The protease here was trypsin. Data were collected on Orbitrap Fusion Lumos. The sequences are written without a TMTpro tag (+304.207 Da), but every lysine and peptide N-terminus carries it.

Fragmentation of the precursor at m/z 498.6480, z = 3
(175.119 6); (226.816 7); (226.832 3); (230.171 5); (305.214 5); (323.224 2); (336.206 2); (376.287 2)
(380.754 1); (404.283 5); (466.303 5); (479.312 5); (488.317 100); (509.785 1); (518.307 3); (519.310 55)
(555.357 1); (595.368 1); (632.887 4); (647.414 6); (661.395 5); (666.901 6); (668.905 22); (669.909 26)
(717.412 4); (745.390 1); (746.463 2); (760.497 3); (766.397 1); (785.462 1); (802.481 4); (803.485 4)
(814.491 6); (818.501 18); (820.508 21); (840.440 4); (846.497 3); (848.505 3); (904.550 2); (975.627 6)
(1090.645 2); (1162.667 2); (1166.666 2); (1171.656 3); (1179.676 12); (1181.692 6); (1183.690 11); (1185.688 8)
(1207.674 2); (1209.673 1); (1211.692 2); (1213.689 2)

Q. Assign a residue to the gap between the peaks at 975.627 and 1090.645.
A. The distance between the peaks is 115.018, which fits the residue mass of aspartate (D), 115.027.

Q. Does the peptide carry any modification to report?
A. No.

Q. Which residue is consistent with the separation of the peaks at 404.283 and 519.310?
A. Gap: 115.027 | Match: aspartate (D) | Residue mass: 115.027

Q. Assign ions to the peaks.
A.
175.12	y1 +R
975.63	y6
488.32	y6++
1090.65	y7 +D
404.28	b1 +V
519.31	b2 +D
717.41	b4 +PT
647.41	y3-NH3
760.50	y4-NH3
380.75	y4-NH3++
479.31	y6-H2O++
376.29	a1
305.21	intact tag

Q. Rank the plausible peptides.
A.
* VDPTLGKR (0.95)

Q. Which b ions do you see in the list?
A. b1, b2 and b4.

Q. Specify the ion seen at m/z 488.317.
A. That peak, m/z 488.317, is y6++: the last 6 residues (PTLGKR), charge 2+.